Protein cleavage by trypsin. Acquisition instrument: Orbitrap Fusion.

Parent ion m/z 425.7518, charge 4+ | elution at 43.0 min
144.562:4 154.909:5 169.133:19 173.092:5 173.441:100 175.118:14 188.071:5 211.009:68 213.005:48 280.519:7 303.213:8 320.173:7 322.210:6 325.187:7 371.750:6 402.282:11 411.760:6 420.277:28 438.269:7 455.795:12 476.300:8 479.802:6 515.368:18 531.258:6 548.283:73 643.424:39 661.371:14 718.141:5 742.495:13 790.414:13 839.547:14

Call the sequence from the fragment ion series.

The neutral mass of the precursor (m/z 425.7518, 4+) is 1698.978 Da.

For the y series, read from the C-terminus and start from water plus a proton (19.018):
y1 175.118: +156.100 = R
y2 303.213: +128.095 = K
y3 402.282: +99.069 = V
y4 515.368: +113.086 = L/I
y5 643.424: +128.056 = Q
y6 742.495: +99.071 = V
y7 839.547: +97.052 = P
Whole peptide (MH+) minus the last y ion: 860.44 = residues not identified by this step

With a proton (1.007) as the starting point, the b ladder from the N-terminus reads:
b2 320.173: +319.166 = a gap consistent with R + Y
b4 548.283: +228.110 = a gap consistent with D + L/I, or E + V, or M + P
b5 661.371: +113.088 = L/I
b6 790.414: +129.043 = E

b 790.414 plus y 839.547 differs from the neutral mass plus two protons by 71.03 = A

From these steps alone: {319.166}{228.110}LEAPVQLVKR. I and L are not distinguished.

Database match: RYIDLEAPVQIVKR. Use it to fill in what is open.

319.166 = RY (calculated 319.164)
228.110 = ID (calculated 228.111)
Its calculated mass is 1698.978 Da, and the precursor gives 1698.978.

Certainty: 0.99
Annotation: y1 = 175.118 | y7^3 = 280.519 | y2 = 303.213 | b2 = 320.173 | int(PVQ) = 325.187 | y6^2 = 371.750 | y3 = 402.282 | y7-NH3^2 = 411.760 | y7^2 = 420.277 | int(PVQI) = 438.269 | y8^2 = 455.795 | y4 = 515.368 | b4-NH3 = 531.258 | b4 = 548.283 | y5 = 643.424 | b5 = 661.371 | y6 = 742.495 | b6 = 790.414 | y7 = 839.547